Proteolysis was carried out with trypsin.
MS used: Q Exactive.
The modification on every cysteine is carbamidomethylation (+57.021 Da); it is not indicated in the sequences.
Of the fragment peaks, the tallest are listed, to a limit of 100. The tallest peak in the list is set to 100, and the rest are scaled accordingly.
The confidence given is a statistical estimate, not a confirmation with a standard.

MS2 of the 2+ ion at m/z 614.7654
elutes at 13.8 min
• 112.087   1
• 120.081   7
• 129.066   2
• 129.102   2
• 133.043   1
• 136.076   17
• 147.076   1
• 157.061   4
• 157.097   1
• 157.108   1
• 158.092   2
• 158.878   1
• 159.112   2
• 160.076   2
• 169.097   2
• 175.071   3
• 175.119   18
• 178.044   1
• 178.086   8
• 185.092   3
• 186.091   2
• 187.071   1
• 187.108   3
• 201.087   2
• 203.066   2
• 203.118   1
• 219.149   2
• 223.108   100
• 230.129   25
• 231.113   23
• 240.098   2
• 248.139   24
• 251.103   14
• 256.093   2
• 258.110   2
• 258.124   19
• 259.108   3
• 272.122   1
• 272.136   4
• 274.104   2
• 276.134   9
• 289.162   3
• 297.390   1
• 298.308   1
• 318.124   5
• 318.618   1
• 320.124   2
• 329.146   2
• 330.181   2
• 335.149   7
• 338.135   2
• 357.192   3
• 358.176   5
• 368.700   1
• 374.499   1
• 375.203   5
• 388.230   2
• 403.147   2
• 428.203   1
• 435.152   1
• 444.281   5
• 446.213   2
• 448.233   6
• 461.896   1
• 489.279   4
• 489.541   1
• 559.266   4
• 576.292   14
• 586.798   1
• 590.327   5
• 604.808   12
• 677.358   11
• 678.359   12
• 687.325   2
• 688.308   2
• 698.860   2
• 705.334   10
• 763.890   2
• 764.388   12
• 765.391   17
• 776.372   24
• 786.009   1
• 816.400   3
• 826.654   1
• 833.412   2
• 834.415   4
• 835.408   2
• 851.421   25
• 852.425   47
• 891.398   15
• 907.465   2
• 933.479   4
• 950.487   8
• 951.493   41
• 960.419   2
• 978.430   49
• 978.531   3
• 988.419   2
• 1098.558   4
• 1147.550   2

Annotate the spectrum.
- y1, 175.119
- y2, 335.149
- y3, 448.233
- y4, 576.292
- y5, 705.334
- y6, 776.372
- y7, 891.398
- y8, 978.430
- b2, 251.103
- b3, 338.135
- y1-H2O, 157.108
- y1-NH3, 158.092
- y2-NH3, 318.124
- y4-NH3, 559.266
- y5-H2O, 687.325
- y5-NH3, 688.308
- y8-H2O, 960.419
- b3-H2O, 320.124
- b4-H2O, 435.152
- a2, 223.108
- SDA-H2O internal, 256.093
- SDA internal, 274.104
- AEQ internal, 329.146
- SDAE internal, 403.147
- R-NH3 immonium, 112.087
- C(cam) immonium, 133.043
- Y immonium, 136.076

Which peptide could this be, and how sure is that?
SYSDAEQLCR
How sure: high
Apparently also in the isolation window: QFVSSSTTVNR (2+, m/z 613.31): b2 276.134, y2 289.162, b3 375.203, y3 388.230, y4 489.279, y5 590.327, y6 677.358, y7 764.388, y8 851.421, y9 950.487